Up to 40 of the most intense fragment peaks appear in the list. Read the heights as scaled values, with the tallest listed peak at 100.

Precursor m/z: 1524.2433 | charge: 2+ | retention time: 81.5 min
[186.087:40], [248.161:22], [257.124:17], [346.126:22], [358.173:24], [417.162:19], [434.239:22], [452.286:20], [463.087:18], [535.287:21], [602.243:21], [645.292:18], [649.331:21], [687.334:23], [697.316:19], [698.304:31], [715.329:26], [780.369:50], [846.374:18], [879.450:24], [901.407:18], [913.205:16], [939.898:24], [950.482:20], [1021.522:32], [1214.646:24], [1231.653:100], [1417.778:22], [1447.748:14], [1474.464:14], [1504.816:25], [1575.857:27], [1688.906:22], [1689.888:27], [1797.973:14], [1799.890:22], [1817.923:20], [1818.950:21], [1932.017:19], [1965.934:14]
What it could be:
#1 NAATEDLWESLENASGKPIAAVMNTWTK	99%
Modifications: none; Formula: C133H207N35O45S; Intensity explained: 63%; Protein's organism: Homo sapiens
Fragment matches:
[186.087:40] [b2], [248.161:22] [y2], [257.124:17] [b3], [346.126:22] [internal TED], [358.173:24] [b4], [417.162:19] [internal ATED], [434.239:22] [y3], [452.286:20] [internal PIAAV], [463.087:18] [?], [535.287:21] [y4], [602.243:21] [b6], [645.292:18] [?], [649.331:21] [y5], [687.334:23] [a7], [697.316:19] [b7-H2O], [698.304:31] [b7-NH3], [715.329:26] [b7], [780.369:50] [y6], [846.374:18] [?], [879.450:24] [y7], [901.407:18] [b8], [913.205:16] [?], [939.898:24] [?], [950.482:20] [y8], [1021.522:32] [y9], [1214.646:24] [?], [1231.653:100] [y11], [1417.778:22] [?], [1447.748:14] [?], [1474.464:14] [?], [1504.816:25] [?], [1575.857:27] [?], [1688.906:22] [?], [1689.888:27] [?], [1797.973:14] [?], [1799.890:22] [?], [1817.923:20] [y17], [1818.950:21] [?], [1932.017:19] [?], [1965.934:14] [?]

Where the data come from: organism=Homo sapiens. Conditions of this sample: clinical group: histologically normal; time: adult; material: frontal cortex; extract: basic reversed-phase peptide fractionation; method: basic reversed-phase fractionation, LTQ Orbitrap Elite; fraction: 03. The digestion used trypsin. Fragmentation | HCD.